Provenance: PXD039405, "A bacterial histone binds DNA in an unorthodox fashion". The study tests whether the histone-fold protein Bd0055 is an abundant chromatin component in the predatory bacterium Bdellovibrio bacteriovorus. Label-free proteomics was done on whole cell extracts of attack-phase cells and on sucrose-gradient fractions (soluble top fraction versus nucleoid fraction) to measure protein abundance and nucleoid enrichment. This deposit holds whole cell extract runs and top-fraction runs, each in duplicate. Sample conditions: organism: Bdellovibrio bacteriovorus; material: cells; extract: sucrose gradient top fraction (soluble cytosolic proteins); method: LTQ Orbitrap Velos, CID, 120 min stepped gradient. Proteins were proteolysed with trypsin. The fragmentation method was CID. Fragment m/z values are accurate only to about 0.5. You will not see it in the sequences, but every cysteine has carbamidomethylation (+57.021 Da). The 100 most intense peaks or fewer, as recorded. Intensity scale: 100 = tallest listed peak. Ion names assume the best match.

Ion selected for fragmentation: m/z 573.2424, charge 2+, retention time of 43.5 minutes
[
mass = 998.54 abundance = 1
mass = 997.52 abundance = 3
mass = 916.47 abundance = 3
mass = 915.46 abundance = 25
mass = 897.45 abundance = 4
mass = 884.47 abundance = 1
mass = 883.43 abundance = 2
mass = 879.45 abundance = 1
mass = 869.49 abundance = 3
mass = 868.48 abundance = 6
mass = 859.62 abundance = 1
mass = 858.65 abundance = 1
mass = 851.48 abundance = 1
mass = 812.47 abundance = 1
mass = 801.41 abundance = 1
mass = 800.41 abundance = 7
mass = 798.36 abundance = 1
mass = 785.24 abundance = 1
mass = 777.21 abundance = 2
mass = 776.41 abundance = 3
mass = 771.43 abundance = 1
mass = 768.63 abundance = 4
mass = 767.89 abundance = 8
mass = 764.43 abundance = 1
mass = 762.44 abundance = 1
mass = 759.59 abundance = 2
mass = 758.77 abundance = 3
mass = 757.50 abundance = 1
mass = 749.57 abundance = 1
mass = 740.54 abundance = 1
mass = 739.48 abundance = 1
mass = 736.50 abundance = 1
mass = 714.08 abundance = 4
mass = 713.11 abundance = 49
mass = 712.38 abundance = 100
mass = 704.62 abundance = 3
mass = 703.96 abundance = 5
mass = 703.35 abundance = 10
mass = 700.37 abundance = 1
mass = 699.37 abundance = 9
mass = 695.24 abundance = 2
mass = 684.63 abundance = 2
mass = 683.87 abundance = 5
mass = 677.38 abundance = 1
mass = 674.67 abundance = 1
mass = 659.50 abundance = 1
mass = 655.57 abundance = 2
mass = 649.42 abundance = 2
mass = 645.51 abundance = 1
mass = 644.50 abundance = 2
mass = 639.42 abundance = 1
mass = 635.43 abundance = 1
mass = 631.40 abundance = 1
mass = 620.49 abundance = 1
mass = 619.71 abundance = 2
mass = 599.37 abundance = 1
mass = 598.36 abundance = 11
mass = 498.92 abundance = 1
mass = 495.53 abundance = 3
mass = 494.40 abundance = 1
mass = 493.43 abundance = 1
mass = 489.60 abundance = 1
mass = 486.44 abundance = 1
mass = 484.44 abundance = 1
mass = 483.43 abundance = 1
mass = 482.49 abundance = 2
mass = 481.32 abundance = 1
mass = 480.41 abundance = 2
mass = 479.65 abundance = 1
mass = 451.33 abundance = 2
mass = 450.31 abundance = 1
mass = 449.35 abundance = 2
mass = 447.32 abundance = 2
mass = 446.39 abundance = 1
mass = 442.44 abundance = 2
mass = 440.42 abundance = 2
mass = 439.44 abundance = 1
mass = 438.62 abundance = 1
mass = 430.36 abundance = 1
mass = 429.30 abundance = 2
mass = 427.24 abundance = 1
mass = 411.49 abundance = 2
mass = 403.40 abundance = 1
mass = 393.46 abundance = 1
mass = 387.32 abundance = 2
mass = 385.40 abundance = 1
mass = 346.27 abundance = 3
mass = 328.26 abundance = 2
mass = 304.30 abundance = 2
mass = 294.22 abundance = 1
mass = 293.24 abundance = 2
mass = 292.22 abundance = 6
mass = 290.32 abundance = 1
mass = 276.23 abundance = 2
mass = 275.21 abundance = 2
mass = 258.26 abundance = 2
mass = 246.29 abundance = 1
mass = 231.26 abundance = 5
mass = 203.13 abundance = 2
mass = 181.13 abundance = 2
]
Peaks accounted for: 203.13 (a2); 231.26 (b2); 346.27 (b3); 447.32 (b4); 451.33 (y3); 598.36 (y4); 599.37 (y4 iso1); 695.24 (b6); 699.37 (y5); 700.37 (y5 iso1); 800.41 (y6); 801.41 (y6 iso1); 897.45 (y7-18); 915.46 (y7); 916.47 (y7 iso1)
Best candidate: TEDTTFM(+15.99)ER
Assignment confidence: confident, 99%
Modified residues: oxidation on M7; Theoretical neutral mass: 1144.4707 Da; Precursor error: -0.4 ppm; Explained intensity: 21%; Species: Bdellovibrio bacteriovorus